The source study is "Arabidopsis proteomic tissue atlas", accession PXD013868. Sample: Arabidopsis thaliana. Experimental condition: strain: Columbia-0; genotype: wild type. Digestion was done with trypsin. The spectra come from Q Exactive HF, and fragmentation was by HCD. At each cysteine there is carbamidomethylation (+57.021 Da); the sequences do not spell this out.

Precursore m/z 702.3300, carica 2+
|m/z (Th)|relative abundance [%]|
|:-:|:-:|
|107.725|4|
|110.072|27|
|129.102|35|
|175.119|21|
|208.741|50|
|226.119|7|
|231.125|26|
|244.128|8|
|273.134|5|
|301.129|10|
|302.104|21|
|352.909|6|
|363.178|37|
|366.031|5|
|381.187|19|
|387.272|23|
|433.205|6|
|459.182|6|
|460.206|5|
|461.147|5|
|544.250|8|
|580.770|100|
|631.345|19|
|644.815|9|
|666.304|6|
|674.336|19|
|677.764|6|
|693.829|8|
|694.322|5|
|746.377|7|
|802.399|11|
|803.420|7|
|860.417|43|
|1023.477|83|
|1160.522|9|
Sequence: DKHYNDEDVIR (firm, 99%)
Molecular formula: C59H90N18O22 | Precursor error: -1.6 ppm | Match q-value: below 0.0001 | Order not shown by the fragments: E7-D8, V9-I10
Explained peaks: imm(H) 110.072, y1 175.119, b2-H2O 226.119, b2 244.128, internal-HY-CO 273.134, internal-HY 301.129, b3-H2O 363.178, b3 381.187, y3 387.272, b4 544.250, y9^2 580.770, y5 631.345, y10^2 644.815, precursor-NH3^2 693.829, y6 746.377, y7 860.417, y8 1023.477, y9 1160.522